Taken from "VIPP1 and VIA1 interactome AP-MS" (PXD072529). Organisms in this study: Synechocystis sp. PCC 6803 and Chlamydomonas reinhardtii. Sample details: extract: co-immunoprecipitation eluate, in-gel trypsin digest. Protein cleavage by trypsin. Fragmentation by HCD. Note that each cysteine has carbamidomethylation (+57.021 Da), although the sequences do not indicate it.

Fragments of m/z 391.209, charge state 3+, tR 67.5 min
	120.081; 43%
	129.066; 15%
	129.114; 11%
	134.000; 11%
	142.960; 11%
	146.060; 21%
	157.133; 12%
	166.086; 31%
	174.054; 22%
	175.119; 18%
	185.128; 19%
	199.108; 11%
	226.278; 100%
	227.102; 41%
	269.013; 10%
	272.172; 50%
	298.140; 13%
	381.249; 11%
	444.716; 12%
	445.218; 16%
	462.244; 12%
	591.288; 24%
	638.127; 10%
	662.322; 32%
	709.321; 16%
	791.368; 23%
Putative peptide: LAVPEAEW[Trp->Kynurenin]PR - good, 90%
Formula: C53H82N14O16 | Intensity explained: 43% | Backbone bonds with an ion: 8 of 9 | Taxon: Chlamydomonas reinhardtii | Neutral mass: 1170.605 Da
Identified fragments: y(1) +R at 175.12; y(2) +P at 272.17; y(3) +W[Trp->Kynurenin] at 462.24; y(4) +E at 591.29; y(5) +A at 662.32; y(6) +E at 791.37; y(7)²⁺ +P at 444.72; b(2) +LA at 185.13; b(4) +VP at 381.25; y(3)-NH3 at 445.22; a(2) at 157.13; internal PEA at 298.14; imm(R) at 129.11